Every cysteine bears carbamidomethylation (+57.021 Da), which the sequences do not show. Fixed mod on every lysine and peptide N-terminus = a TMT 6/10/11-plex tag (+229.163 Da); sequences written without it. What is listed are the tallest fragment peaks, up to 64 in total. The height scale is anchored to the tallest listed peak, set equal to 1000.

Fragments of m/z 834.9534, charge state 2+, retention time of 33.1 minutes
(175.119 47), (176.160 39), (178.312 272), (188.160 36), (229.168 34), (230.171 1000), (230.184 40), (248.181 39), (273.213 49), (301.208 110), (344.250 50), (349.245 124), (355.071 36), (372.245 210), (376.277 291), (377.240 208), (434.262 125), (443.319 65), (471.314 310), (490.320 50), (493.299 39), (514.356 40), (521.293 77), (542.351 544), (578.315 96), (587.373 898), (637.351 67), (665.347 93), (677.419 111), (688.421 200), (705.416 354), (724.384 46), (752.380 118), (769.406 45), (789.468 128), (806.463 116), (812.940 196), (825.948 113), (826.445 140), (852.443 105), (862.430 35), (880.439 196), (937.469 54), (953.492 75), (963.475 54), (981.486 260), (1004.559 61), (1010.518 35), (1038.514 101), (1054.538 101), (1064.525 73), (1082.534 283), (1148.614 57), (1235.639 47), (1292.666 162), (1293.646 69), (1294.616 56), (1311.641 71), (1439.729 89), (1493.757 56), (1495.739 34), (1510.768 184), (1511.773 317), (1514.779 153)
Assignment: FGSGSSQTTPNK
Probability correct: 99%
Explained intensity: 57%
Cleavages seen: 11 of 11
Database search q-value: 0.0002
Precursor neutral mass: 1667.892 Da
Residues the ladder does not order: none
Fragment annotation: cleaved tag (230.171), a1+ (349.245), y1+ (376.277), b1+ (377.240), b2+ (434.262), y2+ (490.320), a3+ (493.299), b3+ (521.293), b4+ (578.315), y3+ (587.373), a5+ (637.351), b5+ (665.347), y4+ (688.421), a6+ (724.384), b6+ (752.380), y5+ (789.468), parent-H2O++ (825.948), parent-NH3++ (826.445), a7+ (852.443), b7-H2O+ (862.430), b7+ (880.439), a8+ (953.492), b8-H2O+ (963.475), b8+ (981.486), y7+ (1004.559), a9+ (1054.538), b9-H2O+ (1064.525), b9+ (1082.534), y9+ (1148.614), y10+ (1235.639), y11+ (1292.666)

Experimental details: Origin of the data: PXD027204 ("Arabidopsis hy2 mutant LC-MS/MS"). Derived from Arabidopsis thaliana. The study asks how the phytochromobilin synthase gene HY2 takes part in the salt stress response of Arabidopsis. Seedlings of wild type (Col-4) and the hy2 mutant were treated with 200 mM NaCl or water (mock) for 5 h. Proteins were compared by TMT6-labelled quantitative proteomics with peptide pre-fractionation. Sample conditions: strain: Col-4; material: seedlings; genotype: wild type; medium: half-strength Murashige and Skoog, 1% sucrose, agar; fraction: 5. The protease used was trypsin. For these measurements the instrument was Orbitrap Fusion Lumos and fragmentation was done by HCD.